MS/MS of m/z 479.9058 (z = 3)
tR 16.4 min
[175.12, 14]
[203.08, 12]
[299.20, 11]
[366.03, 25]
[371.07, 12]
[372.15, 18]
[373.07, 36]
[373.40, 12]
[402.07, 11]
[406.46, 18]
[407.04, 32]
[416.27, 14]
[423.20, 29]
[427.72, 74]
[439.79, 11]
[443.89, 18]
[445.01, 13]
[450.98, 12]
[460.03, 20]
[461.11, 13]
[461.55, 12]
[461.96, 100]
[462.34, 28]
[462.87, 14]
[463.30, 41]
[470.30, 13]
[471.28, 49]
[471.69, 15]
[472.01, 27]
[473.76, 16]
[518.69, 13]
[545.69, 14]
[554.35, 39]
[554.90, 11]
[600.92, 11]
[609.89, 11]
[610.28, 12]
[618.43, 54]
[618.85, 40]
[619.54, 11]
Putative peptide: SDQASEKERPYK (fairly high, 95%)
Modified residues: none; Elemental formula: C60H96N18O23; Mass error: +4.2 ppm; Backbone bonds with an ion: 4 of 11; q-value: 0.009; Neutral mass: 1436.696 Da; Order taken from the database: S1-D2, S5-R9, P10-K12
Ion assignments: 407.04 y3 | 518.69 y8++ | 554.35 y9++ | 618.43 y10++ | 203.08 b2 | 402.07 b4 | 471.28 b5-H2O | 175.12 a2

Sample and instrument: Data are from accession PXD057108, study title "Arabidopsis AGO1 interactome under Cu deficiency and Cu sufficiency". Sample organism: Arabidopsis thaliana. Conditions of this sample: strain: Col-0; material: seedlings; time: 12 days growth; extract: Strep-Tactin affinity purification of TST-AGO1 complexes. Digestion of the proteins employed trypsin. Mass spectrometer: Orbitrap Fusion. Fragmentation method: CID. Low-resolution MS/MS; allow 0.5 m/z on fragment masses.